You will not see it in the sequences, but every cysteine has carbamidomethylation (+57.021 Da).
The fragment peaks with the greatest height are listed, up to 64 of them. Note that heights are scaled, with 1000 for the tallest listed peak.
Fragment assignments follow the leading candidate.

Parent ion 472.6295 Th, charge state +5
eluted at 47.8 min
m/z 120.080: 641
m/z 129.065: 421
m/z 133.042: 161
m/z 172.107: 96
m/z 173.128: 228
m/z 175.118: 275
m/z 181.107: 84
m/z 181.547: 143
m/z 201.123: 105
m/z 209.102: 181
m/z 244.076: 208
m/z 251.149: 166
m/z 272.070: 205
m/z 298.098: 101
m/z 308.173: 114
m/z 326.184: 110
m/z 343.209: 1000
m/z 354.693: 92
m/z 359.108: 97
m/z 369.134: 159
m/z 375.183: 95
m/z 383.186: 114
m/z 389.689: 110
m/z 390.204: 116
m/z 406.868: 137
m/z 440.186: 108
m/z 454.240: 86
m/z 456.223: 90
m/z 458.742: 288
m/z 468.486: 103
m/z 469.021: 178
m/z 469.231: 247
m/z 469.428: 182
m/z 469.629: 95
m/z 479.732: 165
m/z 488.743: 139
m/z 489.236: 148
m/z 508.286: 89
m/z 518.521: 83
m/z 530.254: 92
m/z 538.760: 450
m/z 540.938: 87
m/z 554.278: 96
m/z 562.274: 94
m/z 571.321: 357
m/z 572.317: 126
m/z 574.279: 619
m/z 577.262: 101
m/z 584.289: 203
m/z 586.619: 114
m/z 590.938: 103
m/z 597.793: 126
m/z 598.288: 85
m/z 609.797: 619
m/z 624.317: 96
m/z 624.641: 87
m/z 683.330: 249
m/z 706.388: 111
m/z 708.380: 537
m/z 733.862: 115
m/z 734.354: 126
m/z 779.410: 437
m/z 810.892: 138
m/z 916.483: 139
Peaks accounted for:
y1: 175.12
y3: 343.21
y3(2+): 172.11
y5: 571.32
y6: 708.38
y6(2+): 354.69
y7: 779.41
y7(2+): 390.20
y8: 916.48
y8(2+): 458.74
y9(2+): 538.76
y10(2+): 574.28
y10(3+): 383.19
y11(2+): 609.80
y11(3+): 406.87
y12(2+): 683.33
y13(2+): 733.86
y15(2+): 810.89
y15(3+): 540.94
y16(3+): 586.62
y17(3+): 624.32
y3-NH3: 326.18
y4-H2O: 454.24
b2-NH3: 272.07
b3-NH3: 359.11
b5-H2O: 584.29
b7-H2O(2+): 389.69
b9-H2O(2+): 488.74
b9-NH3(2+): 489.24
b10-H2O(2+): 562.27
b11-H2O(2+): 597.79
b11-NH3(2+): 598.29
prec-H2O(5+): 469.02
prec-NH3(5+): 469.23
SI-CO internal: 173.13
SI internal: 201.12
HA internal: 209.10
LH internal: 251.15
CH internal: 298.10
LHG internal: 308.17
ACH internal: 369.13
imm F: 120.08
imm C(cam): 133.04
prec-NH3(5+)+i: 469.43
prec-NH3(5+)+2i: 469.63
Top hit: QCSILHGPTFAACHAHVEPAR, 0.99
Source protein: Mucin-5AC (MUC5AC, P98088)
Position in protein: 1094-1114
Residues the ladder does not order: Q1-I4, G7-P8, V17-E18, P19-A20

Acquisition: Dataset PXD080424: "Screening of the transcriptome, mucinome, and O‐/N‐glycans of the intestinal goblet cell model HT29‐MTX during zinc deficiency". This sample is of Homo sapiens origin. Enzyme: trypsin. For these measurements the instrument was Orbitrap Eclipse and fragmentation was done by HCD.